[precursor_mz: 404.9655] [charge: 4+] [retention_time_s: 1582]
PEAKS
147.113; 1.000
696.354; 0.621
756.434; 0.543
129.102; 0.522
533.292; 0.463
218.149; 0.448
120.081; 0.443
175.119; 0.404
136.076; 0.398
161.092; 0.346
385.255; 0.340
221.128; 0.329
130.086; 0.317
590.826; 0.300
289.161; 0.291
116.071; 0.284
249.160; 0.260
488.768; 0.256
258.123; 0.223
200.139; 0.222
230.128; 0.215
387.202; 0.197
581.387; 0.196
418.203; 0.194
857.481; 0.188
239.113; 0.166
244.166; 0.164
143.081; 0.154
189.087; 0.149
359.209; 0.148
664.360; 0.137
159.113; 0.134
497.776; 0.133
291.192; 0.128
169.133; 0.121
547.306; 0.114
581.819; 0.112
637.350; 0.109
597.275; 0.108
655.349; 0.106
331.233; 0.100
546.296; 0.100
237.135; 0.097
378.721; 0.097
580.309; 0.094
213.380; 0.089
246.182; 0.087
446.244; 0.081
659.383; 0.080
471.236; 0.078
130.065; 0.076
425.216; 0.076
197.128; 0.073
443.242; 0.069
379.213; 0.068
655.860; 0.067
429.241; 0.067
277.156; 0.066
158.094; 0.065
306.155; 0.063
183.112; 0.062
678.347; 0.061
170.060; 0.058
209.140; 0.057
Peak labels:
- 120.081: imm F
- 158.094: y1-NH3+
- 161.092: a2+
- 175.119: y1+
- 189.087: b2+
- 378.721: y6++
- 418.203: y3+
- 425.216: int. SVHT
- 429.241: y7++
- 443.242: y11+++
- 471.236: int. FSVH
- 488.768: y8-H2O++
- 497.776: y8++
- 546.296: y4+
- 547.306: y9++
- 581.819: y10-H2O++
- 590.826: y10++
- 655.349: y11-H2O++
- 659.383: y5+
- 664.360: y11++
- 756.434: y6+
- 857.481: y7+
Assignment: TSTFSVHTPLKNER
Confidence in the match: 99%
Elemental formula: C70H113N21O23 | Calculated mass: 1615.8318 Da | Precursor error: +0.7 ppm | Explained intensity: 32% | Cleavages seen: 11 of 13 | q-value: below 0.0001 | Stretches of unproven order: T1-S2, N12-E13

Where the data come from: Species: Maribacter sp. MAR_2009_72. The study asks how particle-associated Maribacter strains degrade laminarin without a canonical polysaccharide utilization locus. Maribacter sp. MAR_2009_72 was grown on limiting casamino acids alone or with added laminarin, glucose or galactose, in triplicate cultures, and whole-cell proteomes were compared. Recorded for this sample: strain: MAR_2009_72 (DSM 29384); material: cells; medium: HaHa_100V with 0.3 g/L casamino acids; treatment: galactose; dose: 2 g/L; time: harvest at OD600 0.25. Protease: trypsin. Note that the data were acquired on Q Exactive HF with HCD fragmentation.